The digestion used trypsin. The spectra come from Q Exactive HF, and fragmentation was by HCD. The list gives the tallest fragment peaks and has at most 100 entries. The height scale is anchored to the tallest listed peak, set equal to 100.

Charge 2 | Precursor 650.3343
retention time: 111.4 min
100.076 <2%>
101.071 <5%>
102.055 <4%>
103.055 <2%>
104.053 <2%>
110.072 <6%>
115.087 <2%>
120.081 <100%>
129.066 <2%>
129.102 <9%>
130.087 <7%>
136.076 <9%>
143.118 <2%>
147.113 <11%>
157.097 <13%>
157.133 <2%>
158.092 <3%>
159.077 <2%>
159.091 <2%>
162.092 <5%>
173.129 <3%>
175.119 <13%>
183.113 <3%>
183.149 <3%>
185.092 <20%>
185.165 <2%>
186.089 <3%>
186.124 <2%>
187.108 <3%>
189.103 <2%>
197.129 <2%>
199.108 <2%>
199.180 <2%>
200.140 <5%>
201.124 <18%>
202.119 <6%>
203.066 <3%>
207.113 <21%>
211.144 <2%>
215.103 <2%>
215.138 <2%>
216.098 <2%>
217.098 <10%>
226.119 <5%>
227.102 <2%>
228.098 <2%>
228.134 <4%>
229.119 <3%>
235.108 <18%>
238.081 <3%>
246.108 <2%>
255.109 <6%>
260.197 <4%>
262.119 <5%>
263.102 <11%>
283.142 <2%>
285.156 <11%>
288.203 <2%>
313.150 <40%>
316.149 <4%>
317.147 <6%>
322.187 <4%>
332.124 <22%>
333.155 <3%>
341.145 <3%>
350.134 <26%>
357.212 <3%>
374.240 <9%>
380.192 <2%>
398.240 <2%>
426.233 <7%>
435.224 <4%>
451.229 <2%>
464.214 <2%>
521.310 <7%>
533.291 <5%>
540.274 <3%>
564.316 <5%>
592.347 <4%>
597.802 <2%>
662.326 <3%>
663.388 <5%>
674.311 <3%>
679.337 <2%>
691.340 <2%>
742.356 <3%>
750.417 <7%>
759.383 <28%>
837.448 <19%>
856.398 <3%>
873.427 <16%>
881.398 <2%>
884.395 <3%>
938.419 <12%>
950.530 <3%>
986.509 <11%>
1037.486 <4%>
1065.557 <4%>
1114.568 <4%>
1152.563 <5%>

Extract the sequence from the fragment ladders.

Precursor neutral mass is 1298.654 Da (m/z 650.3343, charge state 2+).

y series from the C-terminal end, starting value H2O + H+ (19.018):
y1 147.113: +128.095 = K
y2 260.197: +113.084 = L/I
y3 374.240: +114.043 = N
y4 521.310: +147.070 = F
y5 592.347: +71.037 = A
y6 663.388: +71.041 = A
y7 750.417: +87.029 = S
y8 837.448: +87.031 = S
y9 950.530: +113.082 = L/I
y10 1065.557: +115.027 = D
From: last y ion; to: whole peptide (MH+); difference: 234.10 = maybe A + Y, or F + S, or H + P; order not shown

Series: b; read from: N-terminus; start: a proton (1.007):
b2 235.108: +234.101 = maybe A + Y, or F + S, or H + P; order not shown
b3 350.134: +115.026 = D

Sequence with mass gaps: [234.101]DLSSAAFNLK. Read L as L or I.

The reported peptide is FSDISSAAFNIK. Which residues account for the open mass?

234.101 = FS (calculated 234.100)
Peptide mass: 1298.651 Da (calculated).

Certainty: 0.99
What each peak is: 120.081 -> F immonium, 350.134 -> b3, 332.124 -> b3-H2O, 207.113 -> a2, 837.448 -> y8, 235.108 -> b2, 201.124 -> internal IS, 147.113 -> y1, 217.098 -> b2-H2O, 374.240 -> y3, 129.102 -> y1-H2O, 130.087 -> y1-NH3, 521.310 -> y4, 750.417 -> y7, 317.147 -> internal SSAA, 262.119 -> internal FN, 200.140 -> internal NI-CO, 663.388 -> y6, 260.197 -> y2, 592.347 -> y5, 228.134 -> internal NI, 1065.557 -> y10, 316.149 -> internal SDI, 950.530 -> y9, 183.113 -> internal IS-H2O, 229.119 -> internal DI, 333.155 -> internal AFN, 357.212 -> y3-NH3, 173.129 -> internal IS-CO, 203.066 -> internal SD, 228.098 -> internal SSA-H2O, 246.108 -> internal SSA, 159.077 -> internal SA